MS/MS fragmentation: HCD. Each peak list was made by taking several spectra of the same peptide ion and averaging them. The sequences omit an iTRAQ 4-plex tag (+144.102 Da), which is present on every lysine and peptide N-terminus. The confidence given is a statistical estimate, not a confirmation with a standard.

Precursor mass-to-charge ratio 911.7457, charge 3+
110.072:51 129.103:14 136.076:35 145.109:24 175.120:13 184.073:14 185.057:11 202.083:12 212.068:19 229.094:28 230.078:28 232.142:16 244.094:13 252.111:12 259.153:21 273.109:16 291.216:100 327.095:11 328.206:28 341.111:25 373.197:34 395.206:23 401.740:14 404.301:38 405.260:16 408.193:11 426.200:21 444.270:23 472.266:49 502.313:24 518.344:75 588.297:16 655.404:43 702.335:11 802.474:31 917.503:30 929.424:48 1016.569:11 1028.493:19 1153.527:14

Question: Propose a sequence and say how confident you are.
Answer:
- NNVDNNNVDNDDDDVDFHNIK, probability 99%

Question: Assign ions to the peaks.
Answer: {"H immonium": 110.072, "whole tag": 145.109, "int(DN-CO)": 202.083, "int(NN)": 229.094, "int(DN)": 230.078, "int(HN)": 252.111, "b1": 259.153, "y1": 291.216, "y4++": 328.206, "b2": 373.197, "y5++": 401.740, "y2": 404.301, "a3": 444.270, "b3": 472.266, "y3": 518.344, "y4": 655.404, "y5": 802.474, "y6": 917.503, "b7": 929.424, "y7": 1016.569, "b8": 1028.493}